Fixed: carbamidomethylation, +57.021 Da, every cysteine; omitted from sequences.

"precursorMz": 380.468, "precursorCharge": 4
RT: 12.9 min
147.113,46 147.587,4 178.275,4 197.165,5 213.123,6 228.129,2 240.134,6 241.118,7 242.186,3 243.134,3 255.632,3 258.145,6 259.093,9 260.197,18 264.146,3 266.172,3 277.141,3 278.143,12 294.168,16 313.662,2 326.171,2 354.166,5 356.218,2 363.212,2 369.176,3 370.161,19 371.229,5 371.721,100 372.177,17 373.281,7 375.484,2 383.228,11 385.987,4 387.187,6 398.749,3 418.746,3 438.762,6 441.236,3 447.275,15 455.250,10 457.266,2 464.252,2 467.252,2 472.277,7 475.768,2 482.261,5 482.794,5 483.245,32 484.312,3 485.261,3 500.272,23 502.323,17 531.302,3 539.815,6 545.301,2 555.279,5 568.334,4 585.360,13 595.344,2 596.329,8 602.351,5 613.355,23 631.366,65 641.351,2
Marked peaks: y1 +K (147.11); y4 +EVP (472.28); y7^2+ +KVP (398.75); y7^3+ (266.17); y9^2+ +PA (482.79); y12^2+ +EAP (631.37); y13^3+ +E (464.25); b2 +KE (258.15); b3 +E (387.19); b5 +AP (555.28); b5^2+ (278.14); b9^2+ (475.77); y4-NH3 (455.25); y4-NH3^2+ (228.13); b2-H2O (240.13); b2-NH3 (241.12); b3-H2O (369.18); b3-NH3 (370.16); b9-NH3^2+ (467.25); internal VPE (326.17)
Putative IDs:
#1 KEEAPPAKVPEVPK (confidence 98%)
Mods: none; Chemical formula: C69H115N17O21; Explained intensity: 34%; Protein match: Titin (TTN, Q8WZ42)

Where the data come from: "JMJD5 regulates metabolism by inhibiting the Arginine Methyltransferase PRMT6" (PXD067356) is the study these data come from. Species in the dataset: Homo sapiens and Mus musculus. Sample details: genotype: JMJD5 wild type. Digest: trypsin. Acquired on Orbitrap Fusion Lumos with HCD.